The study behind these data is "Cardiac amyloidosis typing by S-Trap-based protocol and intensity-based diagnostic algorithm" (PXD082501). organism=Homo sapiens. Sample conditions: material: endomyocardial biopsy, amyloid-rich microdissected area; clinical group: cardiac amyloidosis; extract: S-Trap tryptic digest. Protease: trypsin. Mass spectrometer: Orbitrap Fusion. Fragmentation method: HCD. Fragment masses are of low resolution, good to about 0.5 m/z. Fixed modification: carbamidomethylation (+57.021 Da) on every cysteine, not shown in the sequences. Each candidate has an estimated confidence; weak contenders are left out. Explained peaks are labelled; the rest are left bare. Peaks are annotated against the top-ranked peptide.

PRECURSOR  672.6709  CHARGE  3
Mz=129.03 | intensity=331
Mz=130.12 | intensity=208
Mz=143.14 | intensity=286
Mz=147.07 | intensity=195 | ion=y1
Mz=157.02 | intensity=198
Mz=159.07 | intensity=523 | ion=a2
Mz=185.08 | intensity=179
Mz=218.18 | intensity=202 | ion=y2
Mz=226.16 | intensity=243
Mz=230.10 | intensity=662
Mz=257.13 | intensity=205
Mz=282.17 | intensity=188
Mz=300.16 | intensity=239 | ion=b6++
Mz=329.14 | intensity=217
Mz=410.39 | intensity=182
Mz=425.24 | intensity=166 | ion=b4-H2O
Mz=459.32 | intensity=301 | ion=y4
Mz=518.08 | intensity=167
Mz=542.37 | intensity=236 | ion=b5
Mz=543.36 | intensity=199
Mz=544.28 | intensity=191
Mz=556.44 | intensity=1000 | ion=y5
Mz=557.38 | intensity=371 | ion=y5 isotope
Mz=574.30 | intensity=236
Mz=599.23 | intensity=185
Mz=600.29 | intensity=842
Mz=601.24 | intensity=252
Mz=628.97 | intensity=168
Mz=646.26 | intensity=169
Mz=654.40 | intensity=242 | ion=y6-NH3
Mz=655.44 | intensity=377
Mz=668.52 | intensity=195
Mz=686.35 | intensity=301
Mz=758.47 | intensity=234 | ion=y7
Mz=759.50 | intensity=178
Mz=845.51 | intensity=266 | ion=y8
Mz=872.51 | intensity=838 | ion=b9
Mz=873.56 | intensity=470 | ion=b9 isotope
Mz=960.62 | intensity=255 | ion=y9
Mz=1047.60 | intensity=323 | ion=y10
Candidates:
- SVNK(+14.02)VGASDPSDSSDPQIAK (85%)
PTMs: methylation on K4; Formula: C83H138N24O34; Error: +5.0 ppm; Intensity explained: 48%; Bonds covered: 11 of 19; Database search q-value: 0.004; Taxon: Homo sapiens; Neutral mass: 2014.991 Da